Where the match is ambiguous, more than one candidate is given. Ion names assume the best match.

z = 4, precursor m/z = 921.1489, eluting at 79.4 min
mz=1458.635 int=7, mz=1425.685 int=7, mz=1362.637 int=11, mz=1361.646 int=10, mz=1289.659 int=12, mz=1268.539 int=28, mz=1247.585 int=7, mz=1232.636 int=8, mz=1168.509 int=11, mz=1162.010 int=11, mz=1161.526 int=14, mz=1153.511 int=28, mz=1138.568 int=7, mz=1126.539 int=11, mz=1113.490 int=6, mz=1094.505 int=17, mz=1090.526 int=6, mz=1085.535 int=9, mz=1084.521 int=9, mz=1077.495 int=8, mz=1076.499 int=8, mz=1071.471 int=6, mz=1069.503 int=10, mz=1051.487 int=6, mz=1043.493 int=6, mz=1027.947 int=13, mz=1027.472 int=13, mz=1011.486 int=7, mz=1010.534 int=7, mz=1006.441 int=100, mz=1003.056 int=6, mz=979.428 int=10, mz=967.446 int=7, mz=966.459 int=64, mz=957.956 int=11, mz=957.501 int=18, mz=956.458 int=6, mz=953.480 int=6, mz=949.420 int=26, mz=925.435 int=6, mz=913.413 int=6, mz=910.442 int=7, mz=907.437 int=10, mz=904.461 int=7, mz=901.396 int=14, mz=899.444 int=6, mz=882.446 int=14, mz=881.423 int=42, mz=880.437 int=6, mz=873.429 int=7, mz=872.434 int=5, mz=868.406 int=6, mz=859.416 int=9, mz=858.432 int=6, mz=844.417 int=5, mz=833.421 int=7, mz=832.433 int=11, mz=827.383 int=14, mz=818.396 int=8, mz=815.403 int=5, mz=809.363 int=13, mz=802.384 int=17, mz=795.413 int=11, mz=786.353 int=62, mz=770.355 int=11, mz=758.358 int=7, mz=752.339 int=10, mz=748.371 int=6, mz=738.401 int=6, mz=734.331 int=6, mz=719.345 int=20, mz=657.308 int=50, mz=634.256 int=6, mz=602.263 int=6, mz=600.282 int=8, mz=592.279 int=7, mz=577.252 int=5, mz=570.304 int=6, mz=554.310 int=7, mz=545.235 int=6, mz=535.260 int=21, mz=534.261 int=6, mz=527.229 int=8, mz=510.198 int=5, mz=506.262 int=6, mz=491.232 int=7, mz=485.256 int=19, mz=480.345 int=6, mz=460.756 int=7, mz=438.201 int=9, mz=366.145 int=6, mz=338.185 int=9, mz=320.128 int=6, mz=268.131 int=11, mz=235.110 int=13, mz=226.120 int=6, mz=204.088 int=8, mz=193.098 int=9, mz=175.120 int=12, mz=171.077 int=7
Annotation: 1006.441 [y8]; 786.353 [y6]; 657.308 [y5]; 1153.511 [y9]; 1268.539 [y10]; 949.420 [y7]; 535.260 [PP[Oxidation]GP[Oxidation]PG internal]; 485.256 [y3]; 1094.505 [b13]; 827.383 [b10]; 809.363 [b10-H2O]; 175.120 [y1]; 770.355 [b9]; 268.131 [GPP[Oxidation] internal]; 1361.646 [b16]; 752.339 [b9-H2O]; 338.185 [y2]; 527.229 [b6-H2O]; 1077.495 [b13-NH3]; 600.282 [y4]; 1076.499 [b13-H2O]; 320.128 [DFG internal]; 602.263 [b7]; 226.120 [GPA internal]; 545.235 [b6]; 577.252 [y9^2+]
Top hit: GSQGSQGPAGPP[Oxidation]GP[Oxidation]PGPP[Oxidation]GP[Oxidation]PGPSGGGYDFGYEGDFYR
Chance of being right: 0.35
Also possible: nothing close
Neutral mass: 3680.566 Da

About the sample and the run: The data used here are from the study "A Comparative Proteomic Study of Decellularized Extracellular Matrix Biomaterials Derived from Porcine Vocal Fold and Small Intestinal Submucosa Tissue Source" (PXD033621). Species of origin: Sus scrofa. Sample details: material: vocal fold; treatment: decellularized. enzyme=trypsin. For these measurements the instrument was Orbitrap Fusion.